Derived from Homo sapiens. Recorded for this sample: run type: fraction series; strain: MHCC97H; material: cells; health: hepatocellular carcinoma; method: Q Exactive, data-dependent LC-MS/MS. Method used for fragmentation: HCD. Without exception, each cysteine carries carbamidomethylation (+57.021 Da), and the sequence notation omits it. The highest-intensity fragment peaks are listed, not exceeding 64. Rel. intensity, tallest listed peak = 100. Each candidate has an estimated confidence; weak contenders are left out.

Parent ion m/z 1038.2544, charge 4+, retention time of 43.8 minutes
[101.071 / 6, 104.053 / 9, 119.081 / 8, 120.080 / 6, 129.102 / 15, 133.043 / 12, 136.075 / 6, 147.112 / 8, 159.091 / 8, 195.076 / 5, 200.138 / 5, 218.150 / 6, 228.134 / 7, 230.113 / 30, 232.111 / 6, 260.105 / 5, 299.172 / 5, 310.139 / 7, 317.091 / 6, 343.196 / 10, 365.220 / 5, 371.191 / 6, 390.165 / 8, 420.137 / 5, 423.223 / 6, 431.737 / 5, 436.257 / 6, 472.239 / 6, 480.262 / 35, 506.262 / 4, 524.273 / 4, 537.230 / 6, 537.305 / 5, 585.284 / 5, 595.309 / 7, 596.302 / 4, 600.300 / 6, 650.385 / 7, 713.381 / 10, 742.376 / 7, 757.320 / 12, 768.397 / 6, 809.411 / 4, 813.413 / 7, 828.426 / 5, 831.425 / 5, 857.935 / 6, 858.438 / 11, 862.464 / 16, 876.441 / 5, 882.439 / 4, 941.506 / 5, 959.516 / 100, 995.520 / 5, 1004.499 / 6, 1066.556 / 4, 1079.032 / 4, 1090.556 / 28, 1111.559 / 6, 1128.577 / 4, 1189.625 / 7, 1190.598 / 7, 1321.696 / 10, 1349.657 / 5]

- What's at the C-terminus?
  K, that is, lysine.

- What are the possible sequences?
  TQLEQLYQWAQVKPNSNQVNLASCCVMPPDLTAFAK (prob. 0.99)

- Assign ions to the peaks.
  101.071 (Imm-Q), 104.053 (Imm-M), 120.080 (Imm-F), 129.102 (y1-H2O), 133.043 (Imm-C(cam)), 136.075 (Imm-Y), 147.112 (y1), 159.091 (Imm-W), 200.138 (y2-H2O), 218.150 (y2), 228.134 (QV internal), 230.113 (b2), 232.111 (CV-CO internal), 260.105 (CV internal), 299.172 (AQV internal), 310.139 (PPD internal), 343.196 (b3), 365.220 (y3), 371.191 (QLE internal), 420.137 (CCV internal), 423.223 (y8-NH3(2+)), 431.737 (y8(2+)), 436.257 (y4), 472.239 (b4), 480.262 (y9(2+)), 524.273 (PPDLT internal), 537.305 (y5), 595.309 (PPDLTA internal), 600.300 (b5), 650.385 (y6), 713.381 (b6), 858.438 (b7-H2O), 862.464 (y8), 876.441 (b7), 941.506 (y9-H2O), 959.516 (y9), 1004.499 (b8), 1079.032 (b18(2+)), 1090.556 (y10), 1128.577 (b19(2+)), 1189.625 (y11), 1349.657 (y12)

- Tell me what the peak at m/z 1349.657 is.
  The peak at m/z 1349.657 is the ion y12, which here means the last 12 residues (CVMPPDLTAFAK), charge 1+.

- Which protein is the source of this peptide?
  Glutamate--cysteine ligase regulatory subunit (GCLM, P48507), residues 170 to 205.

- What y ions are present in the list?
  y1, y2, y3, y4, y5, y6, y8, y9, y10, y11 and y12.